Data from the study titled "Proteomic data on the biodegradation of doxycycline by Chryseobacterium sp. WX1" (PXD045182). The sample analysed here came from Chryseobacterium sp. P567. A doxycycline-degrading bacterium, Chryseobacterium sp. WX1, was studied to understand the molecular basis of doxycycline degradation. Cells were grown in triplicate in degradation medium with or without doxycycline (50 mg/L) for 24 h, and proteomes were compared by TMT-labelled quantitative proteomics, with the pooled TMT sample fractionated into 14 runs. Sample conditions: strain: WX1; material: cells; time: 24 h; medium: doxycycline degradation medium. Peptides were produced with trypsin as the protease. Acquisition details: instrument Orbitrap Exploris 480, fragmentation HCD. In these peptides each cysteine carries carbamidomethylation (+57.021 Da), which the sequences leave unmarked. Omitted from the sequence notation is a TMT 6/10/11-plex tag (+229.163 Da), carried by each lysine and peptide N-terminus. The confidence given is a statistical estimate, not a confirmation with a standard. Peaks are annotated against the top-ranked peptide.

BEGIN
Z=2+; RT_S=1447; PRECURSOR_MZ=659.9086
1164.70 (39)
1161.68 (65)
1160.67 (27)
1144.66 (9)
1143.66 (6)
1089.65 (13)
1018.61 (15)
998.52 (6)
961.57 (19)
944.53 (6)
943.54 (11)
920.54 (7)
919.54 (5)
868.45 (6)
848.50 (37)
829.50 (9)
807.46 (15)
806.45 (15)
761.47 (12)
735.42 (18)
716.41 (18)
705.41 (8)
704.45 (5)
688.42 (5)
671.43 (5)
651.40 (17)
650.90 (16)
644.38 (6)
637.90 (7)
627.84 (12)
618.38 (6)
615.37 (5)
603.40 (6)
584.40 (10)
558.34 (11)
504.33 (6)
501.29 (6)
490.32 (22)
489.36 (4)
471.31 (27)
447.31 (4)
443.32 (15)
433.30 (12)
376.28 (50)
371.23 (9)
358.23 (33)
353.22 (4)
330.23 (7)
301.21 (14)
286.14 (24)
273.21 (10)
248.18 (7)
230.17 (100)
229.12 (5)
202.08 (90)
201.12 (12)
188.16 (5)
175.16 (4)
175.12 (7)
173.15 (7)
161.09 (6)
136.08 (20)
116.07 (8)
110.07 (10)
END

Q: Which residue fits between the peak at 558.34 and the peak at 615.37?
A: Gap: 57.03 | Match: glycine (G) | Residue mass: 57.02

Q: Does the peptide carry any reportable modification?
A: No modifications to list.

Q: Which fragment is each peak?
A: whole tag at 230.17, a1 at 273.21, b1 at 301.21, a2 at 330.23, b2 at 358.23, y1 at 376.28, a3 at 443.32, b3 at 471.31, y2 at 490.32, b4 at 558.34, y3 at 603.40, b5 at 615.37, parent-H2O 2+ at 650.90, parent-NH3 2+ at 651.40, a6 at 688.42, y4 at 704.45, b6 at 716.41, y5 at 761.47, b7 at 829.50, y6 at 848.50, b8 at 943.54, y8 at 1018.61

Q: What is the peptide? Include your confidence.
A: AGISGTINK (very high, 99%)